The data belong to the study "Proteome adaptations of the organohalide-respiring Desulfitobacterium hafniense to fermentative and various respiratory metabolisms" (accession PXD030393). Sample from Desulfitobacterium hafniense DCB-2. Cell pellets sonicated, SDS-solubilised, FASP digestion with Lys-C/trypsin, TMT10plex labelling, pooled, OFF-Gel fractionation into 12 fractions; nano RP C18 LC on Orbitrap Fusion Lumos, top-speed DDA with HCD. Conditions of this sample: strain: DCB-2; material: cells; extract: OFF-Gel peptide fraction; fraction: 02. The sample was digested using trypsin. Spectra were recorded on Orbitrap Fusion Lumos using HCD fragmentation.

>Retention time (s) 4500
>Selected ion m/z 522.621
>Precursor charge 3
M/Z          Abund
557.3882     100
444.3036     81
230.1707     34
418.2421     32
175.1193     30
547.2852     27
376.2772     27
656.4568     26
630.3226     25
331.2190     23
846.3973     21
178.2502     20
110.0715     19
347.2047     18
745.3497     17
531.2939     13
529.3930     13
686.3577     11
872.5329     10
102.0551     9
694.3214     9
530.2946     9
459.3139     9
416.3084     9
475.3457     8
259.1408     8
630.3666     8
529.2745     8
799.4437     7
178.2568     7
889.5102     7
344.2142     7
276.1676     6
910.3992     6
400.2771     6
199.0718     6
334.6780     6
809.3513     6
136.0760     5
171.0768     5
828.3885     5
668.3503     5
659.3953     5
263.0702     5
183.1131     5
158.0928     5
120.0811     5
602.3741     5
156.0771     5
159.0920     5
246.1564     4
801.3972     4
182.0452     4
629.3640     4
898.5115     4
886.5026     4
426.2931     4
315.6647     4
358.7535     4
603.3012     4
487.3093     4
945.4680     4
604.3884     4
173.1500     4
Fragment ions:
* 557.3882 = b3
* 444.3036 = b2
* 230.1707 = intact tag
* 418.2421 = y4
* 175.1193 = y1
* 547.2852 = y5
* 656.4568 = b4
* 630.3226 = y6-CH4SO
* 331.2190 = b1
* 846.3973 = y8-CH4SO
* 347.2047 = y3
* 745.3497 = y7-CH4SO
* 529.3930 = a3
* 872.5329 = b6
* 102.0551 = Imm-E
* 694.3214 = y6
* 416.3084 = a2
* 259.1408 = y2-NH3
* 529.2745 = y5-H2O
* 276.1676 = y2
* 910.3992 = y8
* 809.3513 = y7
* 263.0702 = DM[Oxidation] internal
* 158.0928 = y1-NH3
* 426.2931 = b2-H2O
* 945.4680 = y9-CH4SO
Sequence: [TMT6plex]-TLIVTDM[Oxidation]EAATR, high
Monoisotopic mass: 1564.8333 Da | Explained intensity: 67% | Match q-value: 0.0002 | Taxon: Desulfitobacterium hafniense